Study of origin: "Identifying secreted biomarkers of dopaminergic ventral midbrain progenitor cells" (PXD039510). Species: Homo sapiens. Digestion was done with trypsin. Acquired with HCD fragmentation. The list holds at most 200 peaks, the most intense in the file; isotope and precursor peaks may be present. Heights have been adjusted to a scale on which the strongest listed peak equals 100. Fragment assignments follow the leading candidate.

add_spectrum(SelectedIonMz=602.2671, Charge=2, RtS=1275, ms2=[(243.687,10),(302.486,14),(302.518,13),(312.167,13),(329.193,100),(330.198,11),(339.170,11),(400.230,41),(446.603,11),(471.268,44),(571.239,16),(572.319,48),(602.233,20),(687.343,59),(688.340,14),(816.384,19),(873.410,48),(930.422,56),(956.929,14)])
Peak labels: 329.193 is y3, 400.230 is y4, 471.268 is y5, 572.319 is y6, 687.343 is y7, 816.384 is y8, 873.410 is y9, 930.422 is y10, 312.167 is y3-NH3, 330.198 is y3 iso1, 688.340 is y7 iso1
Best candidate: GDTGGEDTAAPGR (very high)
Formula: C46H74N16O22; Calculated mass: 1202.5164 Da; Precursor error: +2.7 ppm; Matched intensity: 81%; Bond coverage: 8 of 12; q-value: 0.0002; Species: Homo sapiens; Measured neutral mass: 1202.520 Da; Order not shown by the fragments: G1-T3, P11-R13